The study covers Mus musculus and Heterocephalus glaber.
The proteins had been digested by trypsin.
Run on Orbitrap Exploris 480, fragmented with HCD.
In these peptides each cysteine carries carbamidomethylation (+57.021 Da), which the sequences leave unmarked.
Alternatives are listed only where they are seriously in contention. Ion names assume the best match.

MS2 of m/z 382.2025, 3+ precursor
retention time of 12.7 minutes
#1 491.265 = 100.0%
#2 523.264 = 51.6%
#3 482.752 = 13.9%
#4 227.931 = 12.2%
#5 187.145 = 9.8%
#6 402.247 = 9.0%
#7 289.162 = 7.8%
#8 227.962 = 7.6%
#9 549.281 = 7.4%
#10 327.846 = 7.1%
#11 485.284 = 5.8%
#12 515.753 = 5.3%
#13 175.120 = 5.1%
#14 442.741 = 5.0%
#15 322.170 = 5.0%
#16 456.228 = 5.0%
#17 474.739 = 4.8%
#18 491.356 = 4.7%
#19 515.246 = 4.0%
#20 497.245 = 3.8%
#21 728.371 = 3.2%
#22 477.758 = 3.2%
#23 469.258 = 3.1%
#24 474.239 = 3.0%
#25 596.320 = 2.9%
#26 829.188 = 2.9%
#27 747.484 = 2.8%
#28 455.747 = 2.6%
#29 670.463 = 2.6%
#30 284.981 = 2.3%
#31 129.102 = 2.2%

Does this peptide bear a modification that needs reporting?
Yes. Present: oxidation on M6.

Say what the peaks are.
  175.120 y1+ +R
  289.162 y2+ +N
  402.247 y3+ +L
  549.281 y4+ +M(+15.99)
  474.739 y7++ +REN
  523.264 y8++ +P
  596.320 b5+
  485.284 y4-CH4SO+
  728.371 y6-CH4SO+
  442.741 y7-CH4SO++
  491.265 y8-CH4SO++
  497.245 PREN internal

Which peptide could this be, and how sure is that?
VPRENM(+15.99)LNR, probability 0.99

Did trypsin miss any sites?
1, C-terminal to R3.

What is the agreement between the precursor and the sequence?
Calculation gives m/z 382.2012, hence an error of +3.3 ppm.

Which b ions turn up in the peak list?
b5.

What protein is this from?
Acyl-coenzyme A oxidase (Acox2, A0AAX6Q463, Heterocephalus glaber), residues 262 to 270; the same sequence is also encoded elsewhere (other genes: 1).